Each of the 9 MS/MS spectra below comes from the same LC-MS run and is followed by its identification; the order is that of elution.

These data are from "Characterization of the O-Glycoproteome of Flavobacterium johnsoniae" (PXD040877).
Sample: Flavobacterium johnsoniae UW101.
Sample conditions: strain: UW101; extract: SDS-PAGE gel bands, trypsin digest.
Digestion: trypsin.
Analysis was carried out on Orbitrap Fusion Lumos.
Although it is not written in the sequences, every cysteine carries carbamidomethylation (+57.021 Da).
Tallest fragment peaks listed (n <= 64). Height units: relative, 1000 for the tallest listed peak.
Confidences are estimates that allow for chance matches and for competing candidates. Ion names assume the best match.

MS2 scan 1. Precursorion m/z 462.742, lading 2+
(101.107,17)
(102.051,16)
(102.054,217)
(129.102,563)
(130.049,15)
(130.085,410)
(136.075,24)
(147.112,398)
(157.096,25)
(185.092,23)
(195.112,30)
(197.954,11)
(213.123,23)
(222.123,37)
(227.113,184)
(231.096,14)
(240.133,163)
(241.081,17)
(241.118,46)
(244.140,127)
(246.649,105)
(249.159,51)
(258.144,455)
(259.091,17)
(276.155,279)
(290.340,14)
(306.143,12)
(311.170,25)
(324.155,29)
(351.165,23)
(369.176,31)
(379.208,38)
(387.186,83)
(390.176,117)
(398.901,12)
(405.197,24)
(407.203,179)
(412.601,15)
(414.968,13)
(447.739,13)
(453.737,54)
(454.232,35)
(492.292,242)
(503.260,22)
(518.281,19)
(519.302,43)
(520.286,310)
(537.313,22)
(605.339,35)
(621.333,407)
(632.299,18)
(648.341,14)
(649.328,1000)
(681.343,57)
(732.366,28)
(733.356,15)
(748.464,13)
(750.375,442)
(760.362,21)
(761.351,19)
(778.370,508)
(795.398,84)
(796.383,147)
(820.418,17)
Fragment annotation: 147.112 -> y1 +K, 276.155 -> y2 +E, 405.197 -> y3 +E, 518.281 -> y4 +I, 681.343 -> y5 +Y, 244.140 -> b2 +SR, 407.203 -> b3 +Y, 520.286 -> b4 +I, 649.328 -> b5 +E, 778.370 -> b6 +E, 129.102 -> y1-H2O, 130.085 -> y1-NH3, 258.144 -> y2-H2O, 387.186 -> y3-H2O, 820.418 -> y6-NH3, 227.113 -> b2-NH3, 390.176 -> b3-NH3, 503.260 -> b4-NH3, 632.299 -> b5-NH3, 760.362 -> b6-H2O, 761.351 -> b6-NH3, 379.208 -> a3, 492.292 -> a4, 621.333 -> a5, 750.375 -> a6, 453.737 -> p-H2O++, 454.232 -> p-NH3++, 231.096 -> int(EE-CO), 241.081 -> int(EE-H2O), 259.091 -> int(EE), 101.107 -> imm. K, 102.054 -> imm. E, 136.075 -> imm. Y
Suggested sequence: SRYIEEK
P(correct): 0.99
Other possibilities: none

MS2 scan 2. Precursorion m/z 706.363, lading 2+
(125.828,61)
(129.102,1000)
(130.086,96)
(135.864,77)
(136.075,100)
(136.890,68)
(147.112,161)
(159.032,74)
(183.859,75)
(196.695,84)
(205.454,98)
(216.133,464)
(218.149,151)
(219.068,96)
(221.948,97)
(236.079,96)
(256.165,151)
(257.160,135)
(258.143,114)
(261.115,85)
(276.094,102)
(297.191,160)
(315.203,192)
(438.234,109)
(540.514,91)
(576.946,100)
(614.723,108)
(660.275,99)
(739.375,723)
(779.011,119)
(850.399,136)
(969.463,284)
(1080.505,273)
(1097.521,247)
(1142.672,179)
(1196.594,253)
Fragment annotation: 147.112 -> y1 +K, 218.149 -> y2 +A, 438.234 -> y4 +GY, 739.375 -> y7 +PGF, 969.463 -> y9 +TE, 1097.521 -> y10 +Q, 1196.594 -> y11 +V, 216.133 -> b2 +SK, 315.203 -> b3 +V, 129.102 -> y1-H2O, 130.086 -> y1-NH3, 850.399 -> y8-H2O, 1080.505 -> y10-NH3, 297.191 -> b3-H2O, 136.075 -> imm. Y
Suggested sequence: SKVQTEPGFGYAK
P(correct): 0.99
Other possibilities: none

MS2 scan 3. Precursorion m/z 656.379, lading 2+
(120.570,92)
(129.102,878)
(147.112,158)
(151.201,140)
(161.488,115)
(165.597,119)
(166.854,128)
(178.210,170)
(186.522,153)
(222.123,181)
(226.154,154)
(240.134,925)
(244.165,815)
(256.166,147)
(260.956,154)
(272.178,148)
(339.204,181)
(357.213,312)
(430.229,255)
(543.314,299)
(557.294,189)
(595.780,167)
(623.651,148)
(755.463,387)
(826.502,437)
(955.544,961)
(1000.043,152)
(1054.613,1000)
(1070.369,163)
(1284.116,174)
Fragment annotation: 147.112 -> y1 +K, 244.165 -> y2 +P, 430.229 -> y4 +GE, 543.314 -> y5 +I, 755.463 -> y7 +VL, 826.502 -> y8 +A, 955.544 -> y9 +E, 1054.613 -> y10 +V, 357.213 -> b3 +EKV, 557.294 -> b5 +EA, 129.102 -> y1-H2O, 226.154 -> y2-H2O, 240.134 -> b2-H2O, 339.204 -> b3-H2O
Suggested sequence: EKVEAVLIGEPK
P(correct): 0.99
Other possibilities: none

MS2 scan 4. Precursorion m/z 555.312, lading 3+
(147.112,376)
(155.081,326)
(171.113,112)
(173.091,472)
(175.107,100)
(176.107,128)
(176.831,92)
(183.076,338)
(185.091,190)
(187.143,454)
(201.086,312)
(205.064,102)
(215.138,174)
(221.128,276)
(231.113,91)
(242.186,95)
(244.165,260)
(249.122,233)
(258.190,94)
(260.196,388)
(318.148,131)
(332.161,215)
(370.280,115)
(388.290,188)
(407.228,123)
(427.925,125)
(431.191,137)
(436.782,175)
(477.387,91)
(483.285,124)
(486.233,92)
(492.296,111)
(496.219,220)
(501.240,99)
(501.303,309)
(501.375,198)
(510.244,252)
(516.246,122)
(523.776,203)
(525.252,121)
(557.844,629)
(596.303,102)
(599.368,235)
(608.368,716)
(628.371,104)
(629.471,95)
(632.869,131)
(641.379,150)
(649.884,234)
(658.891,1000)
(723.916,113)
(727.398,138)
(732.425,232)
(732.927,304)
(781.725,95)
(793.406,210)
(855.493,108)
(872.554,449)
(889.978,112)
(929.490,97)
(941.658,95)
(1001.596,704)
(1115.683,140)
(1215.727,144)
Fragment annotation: 147.112 -> y1 +K, 260.196 -> y2 +L, 388.290 -> y3 +K, 501.375 -> y4 +I, 629.471 -> y5 +K, 872.554 -> y7 +NE, 436.782 -> y7++, 1001.596 -> y8 +E, 501.303 -> y8++, 557.844 -> y9++ +I, 1215.727 -> y10 +T, 608.368 -> y10++, 658.891 -> y11++ +T, 732.425 -> y12++ +F, 201.086 -> b2 +EA, 242.186 -> y2-H2O, 370.280 -> y3-H2O, 492.296 -> y8-H2O++, 599.368 -> y10-H2O++, 649.884 -> y11-H2O++, 723.916 -> y12-NH3++, 183.076 -> b2-H2O, 431.191 -> b4-H2O, 173.091 -> a2, 187.143 -> int(TI-CO), 215.138 -> int(TI), 221.128 -> int(FT-CO), 231.113 -> int(FT-H2O), 249.122 -> int(FT), 732.927 -> y12++ isotope
Suggested sequence: EAFTTIENEKIKLK
P(correct): 0.99
Other possibilities: none

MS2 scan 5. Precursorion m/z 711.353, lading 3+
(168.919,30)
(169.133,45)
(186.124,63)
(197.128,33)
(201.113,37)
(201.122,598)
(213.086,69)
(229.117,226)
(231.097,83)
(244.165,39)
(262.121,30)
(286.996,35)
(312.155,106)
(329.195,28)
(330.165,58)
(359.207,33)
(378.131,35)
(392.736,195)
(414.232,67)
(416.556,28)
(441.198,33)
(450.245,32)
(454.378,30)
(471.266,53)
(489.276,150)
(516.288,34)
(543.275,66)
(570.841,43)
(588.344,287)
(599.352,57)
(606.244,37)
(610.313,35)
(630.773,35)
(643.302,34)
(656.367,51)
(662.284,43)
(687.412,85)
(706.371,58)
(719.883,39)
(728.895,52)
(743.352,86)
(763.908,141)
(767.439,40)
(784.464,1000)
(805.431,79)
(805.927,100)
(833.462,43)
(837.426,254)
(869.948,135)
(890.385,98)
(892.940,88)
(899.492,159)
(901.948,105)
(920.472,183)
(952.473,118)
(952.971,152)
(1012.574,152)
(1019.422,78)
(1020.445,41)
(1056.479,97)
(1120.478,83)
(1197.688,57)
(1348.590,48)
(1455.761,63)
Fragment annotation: 489.276 -> y4, 588.344 -> y5 +V, 687.412 -> y6 +V, 784.464 -> y7 +P, 392.736 -> y7++, 899.492 -> y8 +D, 450.245 -> y8++, 1012.574 -> y9 +L, 570.841 -> y10++ +K, 1197.688 -> y11 +G, 599.352 -> y11++, 1455.761 -> y13 +EE, 763.908 -> y14++ +A, 837.426 -> y15++ +M[+15.9949], 901.948 -> y16++ +E, 952.473 -> y17++ +T, 229.117 -> b2 +DL, 330.165 -> b3 +T, 606.244 -> b5 +EM[+15.9949], 1120.478 -> b10, 1348.590 -> b12 +LD, 471.266 -> y4-H2O, 767.439 -> y7-NH3, 719.883 -> y13-NH3++, 805.431 -> y15-CH4SO++, 869.948 -> y16-CH4SO++, 892.940 -> y16-H2O++, 920.472 -> y17-CH4SO++, 312.155 -> b3-H2O, 441.198 -> b4-H2O, 1056.479 -> b10-CH4SO, 201.122 -> a2, 169.133 -> int(PV-CO), 186.124 -> int(GK), 197.128 -> int(PV), 213.086 -> int(DP), 231.097 -> int(TE), 378.131 -> int(TEM[+15.9949]), 414.232 -> int(GKLD), 805.927 -> y15-CH4SO++ isotope, 952.971 -> y17++ isotope
Suggested sequence: DLTEM[+15.9949]AEEGKLDPVVGREK
P(correct): 0.99
Other possibilities: none

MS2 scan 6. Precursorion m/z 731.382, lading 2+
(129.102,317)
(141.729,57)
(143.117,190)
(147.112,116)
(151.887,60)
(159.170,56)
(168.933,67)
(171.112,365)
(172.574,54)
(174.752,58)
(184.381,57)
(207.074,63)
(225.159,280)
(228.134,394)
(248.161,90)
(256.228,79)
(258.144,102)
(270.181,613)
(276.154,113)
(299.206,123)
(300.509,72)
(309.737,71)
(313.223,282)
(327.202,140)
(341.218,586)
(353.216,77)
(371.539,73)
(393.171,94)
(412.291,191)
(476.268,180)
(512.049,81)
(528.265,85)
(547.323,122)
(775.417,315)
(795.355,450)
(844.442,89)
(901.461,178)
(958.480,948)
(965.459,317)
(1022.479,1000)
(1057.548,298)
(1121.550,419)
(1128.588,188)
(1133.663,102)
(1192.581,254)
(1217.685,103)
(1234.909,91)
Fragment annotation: 147.112 -> y1 +K, 276.154 -> y2 +E, 476.268 -> y4 +SL, 795.355 -> y7 +GM[+15.9949]D, 965.459 -> y9 +GL, 1022.479 -> y10 +G, 1121.550 -> y11 +V, 1192.581 -> y12 +A, 171.112 -> b2 +LG, 270.181 -> b3 +V, 341.218 -> b4 +A, 129.102 -> y1-H2O, 258.144 -> y2-H2O, 844.442 -> y8-CH4SO, 901.461 -> y9-CH4SO, 958.480 -> y10-CH4SO, 1057.548 -> y11-CH4SO, 1128.588 -> y12-CH4SO, 143.117 -> a2, 313.223 -> a4, 228.134 -> int(GVA), 327.202 -> int(GVAV)
Suggested sequence: LGVAVGGLGM[+15.9949]DSLEK
P(correct): 0.99
Other possibilities: none

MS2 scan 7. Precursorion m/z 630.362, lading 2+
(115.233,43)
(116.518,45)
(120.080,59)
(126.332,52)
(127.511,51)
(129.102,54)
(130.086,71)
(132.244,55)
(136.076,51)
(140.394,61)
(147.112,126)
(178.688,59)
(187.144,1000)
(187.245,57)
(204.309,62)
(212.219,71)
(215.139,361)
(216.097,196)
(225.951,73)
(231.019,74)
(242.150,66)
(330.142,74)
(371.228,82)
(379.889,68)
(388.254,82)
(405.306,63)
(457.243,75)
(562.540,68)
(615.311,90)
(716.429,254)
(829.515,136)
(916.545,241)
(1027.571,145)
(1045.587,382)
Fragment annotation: 147.112 -> y1 +K, 388.254 -> y3 +QI, 716.429 -> y6 +SQI, 829.515 -> y7 +L, 916.545 -> y8 +S, 1045.587 -> y9 +E, 215.139 -> b2 +TL, 129.102 -> y1-H2O, 130.086 -> y1-NH3, 371.228 -> y3-NH3, 1027.571 -> y9-H2O, 187.144 -> a2, 216.097 -> int(SQ), 242.150 -> int(QI), 457.243 -> int(SQIQ)
Suggested sequence: TLESLSQIQIK
P(correct): 0.99
Other possibilities: none

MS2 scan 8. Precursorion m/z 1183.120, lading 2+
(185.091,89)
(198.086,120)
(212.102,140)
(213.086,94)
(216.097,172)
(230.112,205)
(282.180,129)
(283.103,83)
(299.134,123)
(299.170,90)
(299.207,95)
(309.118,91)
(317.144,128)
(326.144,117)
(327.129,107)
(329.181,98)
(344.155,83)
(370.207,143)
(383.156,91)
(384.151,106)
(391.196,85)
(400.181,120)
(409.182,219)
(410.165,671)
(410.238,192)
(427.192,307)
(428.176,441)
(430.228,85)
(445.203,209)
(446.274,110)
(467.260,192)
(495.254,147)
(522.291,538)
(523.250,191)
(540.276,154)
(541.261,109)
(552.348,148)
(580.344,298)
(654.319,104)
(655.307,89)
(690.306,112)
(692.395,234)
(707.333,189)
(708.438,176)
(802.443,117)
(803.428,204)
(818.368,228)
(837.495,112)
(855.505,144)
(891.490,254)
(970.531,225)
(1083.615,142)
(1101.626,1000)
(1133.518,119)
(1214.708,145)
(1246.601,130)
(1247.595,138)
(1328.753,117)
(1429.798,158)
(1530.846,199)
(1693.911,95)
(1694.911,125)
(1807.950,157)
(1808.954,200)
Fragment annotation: 522.291 -> y4, 692.395 -> y6 +GI, 891.490 -> y8 +AQ, 1101.626 -> y10 +PL, 1214.708 -> y11 +L, 1328.753 -> y12 +N, 1429.798 -> y13 +T, 1530.846 -> y14 +T, 1693.911 -> y15 +Y, 1807.950 -> y16 +N, 230.112 -> b2 +QT, 344.155 -> b3 +N, 445.203 -> b4 +T, 802.443 -> y7-H2O, 803.428 -> y7-NH3, 1083.615 -> y10-H2O, 212.102 -> b2-H2O, 213.086 -> b2-NH3, 326.144 -> b3-H2O, 327.129 -> b3-NH3, 427.192 -> b4-H2O, 428.176 -> b4-NH3, 540.276 -> b5-H2O, 541.261 -> b5-NH3, 654.319 -> b6-H2O, 655.307 -> b6-NH3, 818.368 -> b7-NH3, 1133.518 -> b10-H2O, 1246.601 -> b11-H2O, 1247.595 -> b11-NH3, 198.086 -> int(TN-H2O), 216.097 -> int(TN), 282.180 -> int(PLA), 299.134 -> int(TNT-H2O), 299.170 -> int(QGI), 299.207 -> int(GIK), 317.144 -> int(TNT), 329.181 -> int(NTI), 370.207 -> int(LAQG), 391.196 -> int(INY), 410.238 -> int(PLAQ), 430.228 -> int(TNTI), 446.274 -> int(GIKF), 467.260 -> int(PLAQG), 580.344 -> int(PLAQGI), 1694.911 -> y15 isotope, 1808.954 -> y16 isotope
Suggested sequence: QTNTINYTTNLPLAQGIKFDL
P(correct): 0.99
Other possibilities: none

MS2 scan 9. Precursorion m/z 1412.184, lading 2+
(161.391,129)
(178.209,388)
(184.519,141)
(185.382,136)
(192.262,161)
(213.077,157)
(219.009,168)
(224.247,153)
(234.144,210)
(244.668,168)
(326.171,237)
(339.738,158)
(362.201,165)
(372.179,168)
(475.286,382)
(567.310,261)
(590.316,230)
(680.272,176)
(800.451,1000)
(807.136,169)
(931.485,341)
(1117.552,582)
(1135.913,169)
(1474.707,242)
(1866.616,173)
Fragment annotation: 234.144 -> y2 +SK, 362.201 -> y3 +Q, 475.286 -> y4 +L, 590.316 -> y5 +D, 800.451 -> y7 +PI, 931.485 -> y8 +M, 1117.552 -> y10 +GE, 1474.707 -> y13 +DEI, 326.171 -> int(PID), 567.310 -> int(PIDLQ)
Suggested sequence: GFIEEANGGTLFLDEIGEMPIDLQSK
P(correct): 0.90
Other possibilities: none